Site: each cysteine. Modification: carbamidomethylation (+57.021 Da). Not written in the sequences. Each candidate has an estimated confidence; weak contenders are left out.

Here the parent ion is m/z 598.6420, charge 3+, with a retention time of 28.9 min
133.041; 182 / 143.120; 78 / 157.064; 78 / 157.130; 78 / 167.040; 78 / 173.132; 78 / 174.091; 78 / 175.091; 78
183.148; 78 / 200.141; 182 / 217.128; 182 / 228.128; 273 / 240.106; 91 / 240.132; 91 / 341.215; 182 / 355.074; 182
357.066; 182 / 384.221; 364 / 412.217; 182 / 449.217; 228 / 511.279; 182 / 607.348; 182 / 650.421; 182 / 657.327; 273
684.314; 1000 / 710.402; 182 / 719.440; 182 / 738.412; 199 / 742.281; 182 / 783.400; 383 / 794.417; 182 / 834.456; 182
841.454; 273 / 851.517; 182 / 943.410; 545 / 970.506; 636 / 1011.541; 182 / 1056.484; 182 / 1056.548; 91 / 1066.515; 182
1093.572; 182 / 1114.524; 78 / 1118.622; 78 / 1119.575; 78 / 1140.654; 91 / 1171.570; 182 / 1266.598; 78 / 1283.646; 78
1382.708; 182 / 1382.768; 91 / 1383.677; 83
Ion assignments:
mz,ion
684.314,y6
783.400,y7
943.410,y8
1056.484,y9
1283.646,y11
1382.708,y12
412.217,b4
511.279,b5
738.412,b7
1011.541,b9
1266.598,y11-NH3
607.348,b6-NH3
834.456,b8-NH3
1093.572,b10-NH3
384.221,a4
341.215,int. LNL
650.421,int. PIVLNL
133.041,imm C(cam)
Call: SNPIVLNLCVYADSTK
Match confidence: 90%
Modifications: only the fixed ones; Precursor mass error: +0.7 ppm; Intensity explained: 48%

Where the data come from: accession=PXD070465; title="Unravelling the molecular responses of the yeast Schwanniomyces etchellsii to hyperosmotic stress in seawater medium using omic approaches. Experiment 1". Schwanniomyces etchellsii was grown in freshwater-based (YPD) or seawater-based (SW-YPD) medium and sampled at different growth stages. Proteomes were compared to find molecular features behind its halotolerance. Conditions of this sample: organism: Schwanniomyces etchellsii; strain: CECT 11406; material: yeast cells. The protein sample was treated with trypsin for digestion. The instrument used was TripleTOF 6600+.